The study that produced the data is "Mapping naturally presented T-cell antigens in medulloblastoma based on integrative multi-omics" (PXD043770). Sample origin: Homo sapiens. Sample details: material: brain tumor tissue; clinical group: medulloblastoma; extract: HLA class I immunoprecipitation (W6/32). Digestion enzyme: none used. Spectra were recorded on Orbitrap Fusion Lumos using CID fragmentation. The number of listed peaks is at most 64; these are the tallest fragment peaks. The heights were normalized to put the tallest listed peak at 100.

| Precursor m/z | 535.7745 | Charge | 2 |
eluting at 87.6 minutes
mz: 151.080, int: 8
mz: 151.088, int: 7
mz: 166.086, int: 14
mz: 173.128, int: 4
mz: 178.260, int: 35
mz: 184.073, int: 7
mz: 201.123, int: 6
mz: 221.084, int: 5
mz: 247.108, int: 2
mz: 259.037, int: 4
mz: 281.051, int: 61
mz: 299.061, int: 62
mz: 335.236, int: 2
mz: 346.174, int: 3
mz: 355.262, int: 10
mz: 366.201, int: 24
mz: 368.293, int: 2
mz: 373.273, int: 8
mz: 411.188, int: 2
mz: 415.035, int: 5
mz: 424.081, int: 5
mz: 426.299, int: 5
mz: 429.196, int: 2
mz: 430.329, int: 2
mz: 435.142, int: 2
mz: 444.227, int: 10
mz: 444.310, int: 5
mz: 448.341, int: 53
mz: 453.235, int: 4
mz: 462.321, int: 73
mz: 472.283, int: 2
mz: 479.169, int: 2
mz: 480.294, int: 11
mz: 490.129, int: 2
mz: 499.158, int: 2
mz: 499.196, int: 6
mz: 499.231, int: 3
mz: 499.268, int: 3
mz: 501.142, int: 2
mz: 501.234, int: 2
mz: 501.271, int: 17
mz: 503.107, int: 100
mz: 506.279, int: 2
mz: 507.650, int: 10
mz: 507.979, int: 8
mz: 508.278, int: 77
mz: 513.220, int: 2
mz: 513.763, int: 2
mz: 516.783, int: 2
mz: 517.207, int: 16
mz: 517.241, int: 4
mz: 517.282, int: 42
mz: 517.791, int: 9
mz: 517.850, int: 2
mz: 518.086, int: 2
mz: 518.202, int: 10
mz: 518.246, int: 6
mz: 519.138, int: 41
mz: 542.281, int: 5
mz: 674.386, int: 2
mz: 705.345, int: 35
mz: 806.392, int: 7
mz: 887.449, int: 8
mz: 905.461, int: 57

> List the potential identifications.
1. EALDLYTVF (99%)

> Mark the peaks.
166.086 y1, 366.201 y3, 411.188 b4-H2O, 429.196 b4, 542.281 b5, 705.345 b6, 806.392 b7, 887.449 b8-H2O, 905.461 b8

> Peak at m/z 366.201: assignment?
m/z 366.201 is labelled y3, which refers to the last 3 residues (TVF), charge 1+.

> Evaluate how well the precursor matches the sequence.
Error +1.2 ppm vs. calculated m/z 535.7739.